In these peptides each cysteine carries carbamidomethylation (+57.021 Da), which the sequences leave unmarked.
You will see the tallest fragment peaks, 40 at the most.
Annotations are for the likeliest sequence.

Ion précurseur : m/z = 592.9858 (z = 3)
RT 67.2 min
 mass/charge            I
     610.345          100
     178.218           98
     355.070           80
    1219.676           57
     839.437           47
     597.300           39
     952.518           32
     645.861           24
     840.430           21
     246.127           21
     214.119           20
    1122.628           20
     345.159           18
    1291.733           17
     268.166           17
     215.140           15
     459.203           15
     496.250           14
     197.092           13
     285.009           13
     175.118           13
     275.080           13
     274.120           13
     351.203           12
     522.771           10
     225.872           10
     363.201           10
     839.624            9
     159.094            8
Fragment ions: {"175.12": "y(1)", "197.09": "b(2)-NH3", "214.12": "b(2)", "246.13": "internal-CL-CO", "268.17": "internal-PGL", "274.12": "internal-CL", "275.08": "internal-NC", "345.16": "internal-CLA", "459.20": "internal-NCLA", "496.25": "y(4)", "597.30": "y(5)", "610.35": "y(10)++", "645.86": "y(11)++", "839.44": "y(6)", "952.52": "y(7)", "1122.63": "y(9)", "1219.68": "y(10)"}
Interpretation: VNCLAPGLIK(+114.04)TSFSR 99%
Modifications: a diglycine remnant of ubiquitin on K10
Formula: C77H129N23O23S
Theoretical neutral mass: 1775.9352 Da
Precursor mass error: +0.2 ppm
Bond coverage: 9 of 14
Precursor neutral mass: 1775.936 Da

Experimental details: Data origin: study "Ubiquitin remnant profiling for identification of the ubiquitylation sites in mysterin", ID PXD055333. Sample from Homo sapiens. enzyme=trypsin. Peptides were fragmented with HCD and the spectra were recorded on Orbitrap Fusion Lumos.